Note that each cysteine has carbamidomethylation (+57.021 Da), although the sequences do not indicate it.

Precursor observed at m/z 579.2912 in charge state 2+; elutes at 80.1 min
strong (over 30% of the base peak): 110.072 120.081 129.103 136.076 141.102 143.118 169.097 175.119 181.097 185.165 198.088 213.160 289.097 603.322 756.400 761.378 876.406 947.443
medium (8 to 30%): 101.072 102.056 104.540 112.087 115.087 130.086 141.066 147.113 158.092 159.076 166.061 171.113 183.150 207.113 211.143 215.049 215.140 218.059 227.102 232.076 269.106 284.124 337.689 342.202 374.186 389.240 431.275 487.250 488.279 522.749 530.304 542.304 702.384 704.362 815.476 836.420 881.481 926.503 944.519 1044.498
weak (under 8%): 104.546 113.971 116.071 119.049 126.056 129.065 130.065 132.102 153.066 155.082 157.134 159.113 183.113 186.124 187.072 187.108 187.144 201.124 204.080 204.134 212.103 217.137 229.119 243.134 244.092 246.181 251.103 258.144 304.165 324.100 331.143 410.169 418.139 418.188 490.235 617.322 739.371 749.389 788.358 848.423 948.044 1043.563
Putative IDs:
- IPADGSELAER [99%]
Molecular formula: C48H80N14O19
Precursor error: -3.9 ppm
Share of listed intensity explained: 24%
Backbone bonds with an ion: 9 of 10
Protein: MOSC N-terminal beta barrel domain protein (L490_3043, A0ABR4RCQ4)
Protein positions: 79-89
Interpreted peaks: 947.44: y9, 175.12: y1, 876.41: y8, 761.38: y7, 284.12: int PAD, 1044.50: y10, 522.75: y10 2+, 183.15: a2, 488.28: y4, 836.42: b9-H2O, 102.06: imm(E), 158.09: y1-NH3, 112.09: imm(R-NH3), 211.14: b2, 704.36: y6, 244.09: int ADG, 617.32: y5, 304.17: y2

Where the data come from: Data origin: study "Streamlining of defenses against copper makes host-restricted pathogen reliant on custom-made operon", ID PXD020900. This one is from Bordetella bronchiseptica. The sample: material: cells; medium: Stainer-Scholte medium. The proteins underwent trypsin digestion. Acquired on Q Exactive.